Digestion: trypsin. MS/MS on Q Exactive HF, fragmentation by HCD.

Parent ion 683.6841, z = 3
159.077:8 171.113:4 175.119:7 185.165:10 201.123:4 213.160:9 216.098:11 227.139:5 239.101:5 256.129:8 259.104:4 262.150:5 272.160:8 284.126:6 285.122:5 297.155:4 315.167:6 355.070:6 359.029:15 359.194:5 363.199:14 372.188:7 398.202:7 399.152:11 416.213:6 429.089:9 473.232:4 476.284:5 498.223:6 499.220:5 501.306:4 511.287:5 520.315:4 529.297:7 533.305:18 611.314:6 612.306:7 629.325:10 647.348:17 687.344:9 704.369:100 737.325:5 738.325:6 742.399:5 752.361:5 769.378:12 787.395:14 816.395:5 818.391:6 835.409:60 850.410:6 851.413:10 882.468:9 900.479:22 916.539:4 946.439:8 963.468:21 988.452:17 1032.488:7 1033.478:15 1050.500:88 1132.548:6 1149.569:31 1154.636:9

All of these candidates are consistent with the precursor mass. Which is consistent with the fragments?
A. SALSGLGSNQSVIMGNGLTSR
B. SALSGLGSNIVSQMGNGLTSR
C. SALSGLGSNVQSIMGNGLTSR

Option B.

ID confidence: very strong
Assignments:
b2 159.077
int GL 171.113
y1 175.119
int IV-CO 185.165
int LS 201.123
int IV 213.160
int SQ 216.098
int GSN 259.104
y2 262.150
b3 272.160
int SNI-H2O 297.155
int SNI 315.167
b4 359.194
y3 363.199
int LGSN 372.188
b5-H2O 398.202
b5 416.213
y9-H2O++ 473.232
y4 476.284
a6 501.306
b6-H2O 511.287
b6 529.297
y5 533.305
y6 647.348
y7-NH3 687.344
y7 704.369
y15-NH3++ 752.361
b9-H2O 769.378
b9 787.395
y8 835.409
b10-H2O 882.468
b10 900.479
y9-NH3 946.439
y9 963.468
y10-H2O 1032.488
y10-NH3 1033.478
y10 1050.500
y11-NH3 1132.548
y11 1149.569